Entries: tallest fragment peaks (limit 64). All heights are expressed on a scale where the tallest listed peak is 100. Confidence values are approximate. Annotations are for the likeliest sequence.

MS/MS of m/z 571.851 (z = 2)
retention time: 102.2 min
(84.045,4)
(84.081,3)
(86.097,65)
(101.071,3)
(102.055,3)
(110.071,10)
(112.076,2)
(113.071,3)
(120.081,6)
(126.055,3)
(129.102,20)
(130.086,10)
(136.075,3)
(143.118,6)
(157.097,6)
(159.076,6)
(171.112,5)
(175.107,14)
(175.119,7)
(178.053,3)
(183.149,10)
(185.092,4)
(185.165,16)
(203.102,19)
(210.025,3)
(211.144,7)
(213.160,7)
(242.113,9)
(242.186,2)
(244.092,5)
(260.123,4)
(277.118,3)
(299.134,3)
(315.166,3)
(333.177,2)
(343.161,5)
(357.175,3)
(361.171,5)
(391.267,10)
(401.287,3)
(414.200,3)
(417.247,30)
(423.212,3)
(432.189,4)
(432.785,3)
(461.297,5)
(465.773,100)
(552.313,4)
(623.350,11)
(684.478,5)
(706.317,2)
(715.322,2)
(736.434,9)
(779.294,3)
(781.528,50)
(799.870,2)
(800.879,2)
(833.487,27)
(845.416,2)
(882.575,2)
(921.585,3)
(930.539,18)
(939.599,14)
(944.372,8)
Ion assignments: 175.119 is y1 +R, 552.313 is y4 +TIY, 623.350 is y5 +A, 736.434 is y6 +L, 833.487 is y7 +P, 417.247 is y7^2, 930.539 is y8 +P, 465.773 is y8^2, 213.160 is b2 +VL, 185.165 is a2, 183.149 is LP-28 internal, 211.144 is LP internal, 86.097 is immonium L/I, 136.075 is immonium Y
Sequence: VLPPLATIYR (confidence 0.95)
Modified residues: none; Theoretical neutral mass: 1141.6859 Da; Share of listed intensity explained: 51%; Bond coverage: 6 of 9; From protein: Gamma-glutamyl phosphate reductase (proA, Q9HX20); Location: 276-285; Species: Pseudomonas aeruginosa; Precursor neutral mass: 1141.687 Da; Residues whose order the peaks leave open: V1-L2, T7-Y9
Probably mixed in: TTGTPIGLLIR, charge 2, m/z 571.35; its peaks: 203.102 is b2, 260.123 is b3, 361.171 is b4, 401.287 is y3, 684.478 is y6, 781.528 is y7, 882.575 is y8, 939.599 is y9

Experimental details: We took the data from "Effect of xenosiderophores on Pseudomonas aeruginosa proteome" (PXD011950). The biological source of the sample is Pseudomonas aeruginosa PAO1. The sample: strain: PAO1; material: cell lysate; medium: iron-starvation medium. The sample was digested using trypsin. For these measurements the instrument was Q Exactive.